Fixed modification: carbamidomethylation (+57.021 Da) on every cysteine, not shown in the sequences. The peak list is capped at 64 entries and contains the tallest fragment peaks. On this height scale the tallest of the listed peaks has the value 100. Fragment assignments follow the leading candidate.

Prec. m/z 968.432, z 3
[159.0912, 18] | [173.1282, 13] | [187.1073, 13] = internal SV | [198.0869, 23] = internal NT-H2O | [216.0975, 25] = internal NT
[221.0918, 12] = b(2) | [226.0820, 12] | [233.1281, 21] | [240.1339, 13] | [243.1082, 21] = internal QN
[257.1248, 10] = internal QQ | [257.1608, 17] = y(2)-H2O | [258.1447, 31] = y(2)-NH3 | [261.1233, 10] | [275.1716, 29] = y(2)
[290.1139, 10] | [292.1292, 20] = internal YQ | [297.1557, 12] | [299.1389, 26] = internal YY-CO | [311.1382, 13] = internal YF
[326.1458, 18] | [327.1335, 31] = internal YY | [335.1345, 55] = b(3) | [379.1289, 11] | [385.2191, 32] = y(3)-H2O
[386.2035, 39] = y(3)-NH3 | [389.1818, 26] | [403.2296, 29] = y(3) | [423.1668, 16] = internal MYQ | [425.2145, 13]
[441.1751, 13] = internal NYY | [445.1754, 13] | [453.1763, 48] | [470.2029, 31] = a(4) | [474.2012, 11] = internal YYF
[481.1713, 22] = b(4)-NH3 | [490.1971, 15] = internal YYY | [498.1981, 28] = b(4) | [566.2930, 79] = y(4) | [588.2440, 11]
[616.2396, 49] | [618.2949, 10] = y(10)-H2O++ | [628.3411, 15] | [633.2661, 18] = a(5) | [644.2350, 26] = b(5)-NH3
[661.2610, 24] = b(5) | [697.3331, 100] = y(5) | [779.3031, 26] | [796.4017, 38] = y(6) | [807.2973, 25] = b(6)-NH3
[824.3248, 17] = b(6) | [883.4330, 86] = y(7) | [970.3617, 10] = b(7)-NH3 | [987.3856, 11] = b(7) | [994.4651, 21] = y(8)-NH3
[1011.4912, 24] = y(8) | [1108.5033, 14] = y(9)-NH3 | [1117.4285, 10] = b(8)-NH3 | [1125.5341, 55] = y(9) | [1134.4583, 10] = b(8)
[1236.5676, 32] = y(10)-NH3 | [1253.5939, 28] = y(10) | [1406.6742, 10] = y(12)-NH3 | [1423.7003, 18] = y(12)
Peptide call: YGNYYYYFMNTGLQNQSVMYQQK
How sure: 0.99
PTMs: none | Monoisotopic mass: 2902.2731 Da | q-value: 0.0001 | Stretches of unproven order: Y1-G2, M9-T11, G12-L13, Q22-K23

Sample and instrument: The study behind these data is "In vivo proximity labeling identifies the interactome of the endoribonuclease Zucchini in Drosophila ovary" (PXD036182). Taxon: Drosophila melanogaster. Ovaries lysed in SDS, acetone precipitated, urea denatured, reduced, alkylated, trypsin digested; biotinylated peptides enriched on streptavidin beads and eluted with acetonitrile/TFA; label-free LC-MS/MS on Orbitrap Eclipse. The sample: material: ovary; genotype: transgenic Zucchini-TurboID; treatment: bait: Zucchini-TurboID; extract: streptavidin-enriched biotinylated peptides. Protease used: trypsin. Which instrument and fragmentation? Orbitrap Eclipse and HCD.